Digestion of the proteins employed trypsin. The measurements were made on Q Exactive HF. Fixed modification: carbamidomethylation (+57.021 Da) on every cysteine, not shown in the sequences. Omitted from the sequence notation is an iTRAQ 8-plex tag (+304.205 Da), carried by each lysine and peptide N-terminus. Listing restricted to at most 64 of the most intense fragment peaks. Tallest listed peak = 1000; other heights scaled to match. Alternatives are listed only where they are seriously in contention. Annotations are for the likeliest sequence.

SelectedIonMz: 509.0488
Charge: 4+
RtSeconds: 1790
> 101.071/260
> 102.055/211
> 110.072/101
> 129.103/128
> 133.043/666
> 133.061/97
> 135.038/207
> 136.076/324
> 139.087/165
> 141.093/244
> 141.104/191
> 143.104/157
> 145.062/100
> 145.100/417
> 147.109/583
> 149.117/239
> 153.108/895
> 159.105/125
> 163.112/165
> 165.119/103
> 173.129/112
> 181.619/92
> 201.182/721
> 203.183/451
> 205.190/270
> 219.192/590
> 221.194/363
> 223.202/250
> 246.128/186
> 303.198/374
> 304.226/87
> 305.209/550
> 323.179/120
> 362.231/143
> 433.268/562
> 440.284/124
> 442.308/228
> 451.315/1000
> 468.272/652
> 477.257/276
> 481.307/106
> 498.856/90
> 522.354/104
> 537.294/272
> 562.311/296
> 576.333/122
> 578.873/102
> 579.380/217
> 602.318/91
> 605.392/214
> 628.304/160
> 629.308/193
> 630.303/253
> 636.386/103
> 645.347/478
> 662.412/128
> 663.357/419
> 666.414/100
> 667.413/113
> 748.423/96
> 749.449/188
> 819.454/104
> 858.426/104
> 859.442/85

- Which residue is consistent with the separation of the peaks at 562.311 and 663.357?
  The observed gap, 101.046, agrees with the residue mass of threonine (T), 101.048.

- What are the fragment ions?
  451.315: y1 +K
442.308: y2++ +K
498.856: y3++ +L
578.873: y4++ +C
636.386: y5++ +D
433.268: b1 +Q
562.311: b2 +E
663.357: b3 +T
645.347: b3-H2O
859.442: b5-H2O
101.071: immonium Q
102.055: immonium E
133.043: immonium C(cam)
305.209: whole tag

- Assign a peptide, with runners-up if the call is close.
  QETVDCLKK [almost certain]

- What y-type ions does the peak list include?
  y1, y2, y3, y4 and y5.